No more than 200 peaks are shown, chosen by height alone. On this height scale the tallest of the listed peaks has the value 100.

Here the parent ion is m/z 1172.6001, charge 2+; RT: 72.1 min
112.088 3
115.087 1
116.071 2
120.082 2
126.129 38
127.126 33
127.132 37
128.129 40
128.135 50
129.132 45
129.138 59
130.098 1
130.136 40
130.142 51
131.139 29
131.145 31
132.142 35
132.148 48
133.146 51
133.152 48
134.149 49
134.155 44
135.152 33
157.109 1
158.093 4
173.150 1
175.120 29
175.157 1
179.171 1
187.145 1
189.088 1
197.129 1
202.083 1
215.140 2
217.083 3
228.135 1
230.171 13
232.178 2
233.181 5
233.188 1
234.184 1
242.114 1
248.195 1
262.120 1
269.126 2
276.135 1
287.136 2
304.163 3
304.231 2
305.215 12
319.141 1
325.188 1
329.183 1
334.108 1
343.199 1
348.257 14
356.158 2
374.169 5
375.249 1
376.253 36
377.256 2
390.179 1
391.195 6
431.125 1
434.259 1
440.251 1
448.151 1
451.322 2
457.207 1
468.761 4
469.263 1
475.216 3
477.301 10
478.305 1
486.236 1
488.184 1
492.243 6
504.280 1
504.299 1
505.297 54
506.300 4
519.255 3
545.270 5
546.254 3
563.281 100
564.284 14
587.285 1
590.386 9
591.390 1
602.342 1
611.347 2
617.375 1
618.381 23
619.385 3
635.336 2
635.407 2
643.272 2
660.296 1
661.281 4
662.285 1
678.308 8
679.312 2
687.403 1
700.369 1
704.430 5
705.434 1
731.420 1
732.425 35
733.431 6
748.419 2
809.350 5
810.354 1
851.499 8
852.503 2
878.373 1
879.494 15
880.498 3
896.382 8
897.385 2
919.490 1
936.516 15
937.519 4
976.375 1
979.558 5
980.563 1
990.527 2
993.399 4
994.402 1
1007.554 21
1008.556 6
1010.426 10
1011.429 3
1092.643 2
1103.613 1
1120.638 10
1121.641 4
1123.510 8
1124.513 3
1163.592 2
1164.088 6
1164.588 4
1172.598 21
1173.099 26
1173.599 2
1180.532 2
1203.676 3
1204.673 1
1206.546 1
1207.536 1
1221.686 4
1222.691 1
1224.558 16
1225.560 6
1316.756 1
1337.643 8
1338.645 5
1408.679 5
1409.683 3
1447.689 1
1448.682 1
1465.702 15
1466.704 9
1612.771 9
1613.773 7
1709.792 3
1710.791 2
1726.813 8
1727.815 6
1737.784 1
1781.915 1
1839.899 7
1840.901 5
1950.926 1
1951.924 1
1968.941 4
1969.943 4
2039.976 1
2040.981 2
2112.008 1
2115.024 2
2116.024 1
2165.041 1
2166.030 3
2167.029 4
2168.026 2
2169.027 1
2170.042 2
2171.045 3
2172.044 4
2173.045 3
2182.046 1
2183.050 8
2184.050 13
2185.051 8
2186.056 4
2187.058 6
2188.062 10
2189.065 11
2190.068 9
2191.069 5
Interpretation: (+304.21)-AELNFGAITLNSMDATSER, 99%
Modifications: a TMTpro tag on the N-terminus; Formula: C93[13C]7H163N25[15N]2O35S; Calculated monoisotopic mass: 2343.1701 Da; Mass error: +6.6 ppm; Bond coverage: 18 of 18; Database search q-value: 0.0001; Source protein: Argininosuccinate lyase (Asl, Q91YI0); Position in protein: 218-236; Species: Mus musculus; Precursor neutral mass: 2343.186 Da
What each peak is: {"175.120": "y1", "304.163": "y2", "391.195": "y3", "492.243": "y4", "563.281": "y5", "678.308": "y6", "809.350": "y7", "896.382": "y8", "1010.426": "y9", "1123.510": "y10", "1224.558": "y11", "1337.643": "y12", "1408.679": "y13", "1465.702": "y14", "1612.771": "y15", "1726.813": "y16", "1839.899": "y17", "1968.941": "y18", "376.253": "b1", "505.297": "b2", "618.381": "b3", "732.425": "b4", "879.494": "b5", "936.516": "b6", "1007.554": "b7", "1120.638": "b8", "1221.686": "b9", "1781.915": "b14", "157.109": "y1-H2O", "158.093": "y1-NH3", "287.136": "y2-NH3", "374.169": "y3-NH3", "475.216": "y4-NH3", "545.270": "y5-H2O", "546.254": "y5-NH3", "660.296": "y6-H2O", "661.281": "y6-NH3", "878.373": "y8-H2O", "993.399": "y9-NH3", "1206.546": "y11-H2O", "1447.689": "y14-H2O", "1448.682": "y14-NH3", "1709.792": "y16-NH3", "1950.926": "y18-H2O", "919.490": "b6-NH3", "990.527": "b7-NH3", "1103.613": "b8-NH3", "1203.676": "b9-H2O", "1316.756": "b10-H2O", "348.257": "a1", "477.301": "a2", "590.386": "a3", "704.430": "a4", "851.499": "a5", "979.558": "a7", "1092.643": "a8", "1163.592": "precursor-H2O^2", "1164.088": "precursor-NH3^2", "1172.598": "precursor^2", "187.145": "internal IT-CO", "189.088": "internal TS", "197.129": "internal IT-H2O", "202.083": "internal NS", "215.140": "internal IT", "217.083": "internal SE", "228.135": "internal LN", "262.120": "internal NF", "276.135": "internal FGA", "319.141": "internal NFG", "329.183": "internal TLN", "334.108": "internal SMD", "343.199": "internal GAIT", "390.179": "internal NFGA", "448.151": "internal NSMD", "112.088": "imm(R-NH3)", "120.082": "imm(F)", "305.215": "whole tag", "126.129": "reporter ion", "127.126": "reporter ion", "127.132": "reporter ion", "128.129": "reporter ion", "128.135": "reporter ion", "129.132": "reporter ion", "129.138": "reporter ion", "130.136": "reporter ion", "130.142": "reporter ion", "131.139": "reporter ion", "131.145": "reporter ion", "132.142": "reporter ion", "132.148": "reporter ion", "133.146": "reporter ion", "133.152": "reporter ion", "134.149": "reporter ion", "134.155": "reporter ion", "135.152": "reporter ion", "377.256": "b1 isotope", "478.305": "a2 isotope", "506.300": "b2 isotope", "564.284": "y5 isotope", "591.390": "a3 isotope", "619.385": "b3 isotope", "662.285": "y6-NH3 isotope", "679.312": "y6 isotope", "705.434": "a4 isotope", "733.431": "b4 isotope", "810.354": "y7 isotope", "852.503": "a5 isotope", "880.498": "b5 isotope", "897.385": "y8 isotope", "937.519": "b6 isotope", "980.563": "a7 isotope", "994.402": "y9-NH3 isotope", "1008.556": "b7 isotope", "1011.429": "y9 isotope", "1121.641": "b8 isotope", "1124.513": "y10 isotope", "1164.588": "precursor-NH3^2 isotope", "1173.099": "precursor^2 isotope", "1173.599": "precursor^2 2nd isotope", "1204.673": "b9-H2O isotope", "1222.691": "b9 isotope", "1225.560": "y11 isotope", "1338.645": "y12 isotope", "1409.683": "y13 isotope", "1466.704": "y14 isotope", "1613.773": "y15 isotope", "1710.791": "y16-NH3 isotope", "1727.815": "y16 isotope", "1840.901": "y17 isotope", "1951.924": "y18-H2O isotope", "1969.943": "y18 isotope"}

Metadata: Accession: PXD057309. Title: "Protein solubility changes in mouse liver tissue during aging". Source species: Mus musculus. The sample: run type: fraction series; material: liver; fraction: 48. Enzymatic digestion was performed using trypsin. The measurements used Orbitrap Exploris 480 as the mass spectrometer and HCD for fragmentation.